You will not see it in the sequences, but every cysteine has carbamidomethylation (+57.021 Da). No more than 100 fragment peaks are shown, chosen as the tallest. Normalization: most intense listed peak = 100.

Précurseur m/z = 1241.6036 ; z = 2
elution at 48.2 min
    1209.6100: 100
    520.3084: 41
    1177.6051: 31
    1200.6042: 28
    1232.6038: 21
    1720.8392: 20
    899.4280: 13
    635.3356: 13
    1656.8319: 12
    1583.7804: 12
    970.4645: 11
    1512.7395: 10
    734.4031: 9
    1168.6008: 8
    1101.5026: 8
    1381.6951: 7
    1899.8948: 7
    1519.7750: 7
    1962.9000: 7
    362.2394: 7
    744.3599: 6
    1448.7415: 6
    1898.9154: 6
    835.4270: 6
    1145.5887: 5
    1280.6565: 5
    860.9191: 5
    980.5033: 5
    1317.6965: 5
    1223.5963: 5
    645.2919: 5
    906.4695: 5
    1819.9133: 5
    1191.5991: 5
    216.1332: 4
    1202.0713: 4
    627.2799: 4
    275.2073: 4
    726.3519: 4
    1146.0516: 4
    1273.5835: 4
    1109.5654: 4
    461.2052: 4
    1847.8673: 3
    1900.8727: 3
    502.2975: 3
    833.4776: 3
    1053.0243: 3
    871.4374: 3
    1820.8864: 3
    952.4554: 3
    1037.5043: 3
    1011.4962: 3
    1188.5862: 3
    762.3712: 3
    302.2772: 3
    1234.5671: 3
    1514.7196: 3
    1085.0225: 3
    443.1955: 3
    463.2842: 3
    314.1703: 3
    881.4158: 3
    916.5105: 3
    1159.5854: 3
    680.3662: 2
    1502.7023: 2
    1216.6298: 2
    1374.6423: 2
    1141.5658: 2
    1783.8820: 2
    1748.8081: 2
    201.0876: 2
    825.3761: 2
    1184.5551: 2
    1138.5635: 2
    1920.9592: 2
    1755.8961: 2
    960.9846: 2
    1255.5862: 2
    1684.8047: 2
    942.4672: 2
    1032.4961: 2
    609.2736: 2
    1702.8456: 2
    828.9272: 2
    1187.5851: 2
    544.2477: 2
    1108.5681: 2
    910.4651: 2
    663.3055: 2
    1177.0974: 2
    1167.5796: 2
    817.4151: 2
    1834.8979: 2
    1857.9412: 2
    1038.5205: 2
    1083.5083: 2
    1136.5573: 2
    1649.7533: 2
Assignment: EALM(ox)TTVHAMTATQM(ox)VVDGTSKK
Est. probability: 0.99
PTMs: oxidation on M4 and oxidation on M15; Molecular formula: C102H176N28O37S3; Monoisotopic mass: 2481.1913 Da; Mass error: +0.5 ppm; Share of listed intensity explained: 76%; Cleavages seen: 21 of 22; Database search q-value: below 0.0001; Neutral mass: 2481.193 Da
Identified fragments:
ion	m/z
y2	275.21
y3	362.24
y4	463.28
y5	520.31
y6	635.34
y7	734.40
y8	833.48
y9	980.50
y10	1108.57
y11	1209.61
y12	1280.66
y13	1381.70
y14	1512.74
y15	1583.78
y16	1720.84
y16^2	860.92
y17	1819.91
y17^2	910.47
y18	1920.96
y18^2	960.98
y19^2	1011.50
y20^2	1085.02
y21^2	1141.57
y22^2	1177.10
b2	201.09
b3	314.17
b4	461.21
b6	663.31
b7	762.37
b8	899.43
b9	970.46
b10	1101.50
b12	1273.58
b13	1374.64
b14	1502.70
b15	1649.75
b15^2	825.38
b16	1748.81
b17	1847.87
b18	1962.90
y5-H2O	502.30
y9-CH4SO	916.51
y11-H2O	1191.60
y13-CH4SO	1317.70
y14-CH4SO	1448.74
y15-CH4SO	1519.78
y16-CH4SO	1656.83
y16-H2O	1702.85
y16-CH4SO^2	828.93
y20-CH4SO^2	1053.02
y21-CH4SO^2	1109.57
b4-H2O	443.20
b5-H2O	544.25
b6-H2O	645.29
b7-H2O	744.36
b8-CH4SO	835.43
b8-H2O	881.42
b9-CH4SO	906.47
b9-H2O	952.46
b10-CH4SO	1037.50
b10-H2O	1083.51
b11-CH4SO	1138.56
b11-H2O	1184.56
b12-H2O	1255.59
b16-CH4SO	1684.80
b17-CH4SO	1783.88
a8	871.44
a9	942.47
p-H2O^2	1232.60
int(SK)	216.13

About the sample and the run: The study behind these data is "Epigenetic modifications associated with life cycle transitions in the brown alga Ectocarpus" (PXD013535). Source species: Ectocarpus siliculosus. Experimental condition: strain: Ec32; material: histones from isolated nuclei; extract: acid-extracted histones, SDS-PAGE gel band, protease digest. The digestion used trypsin. Spectra from Q Exactive HF-X, fragmentation method HCD.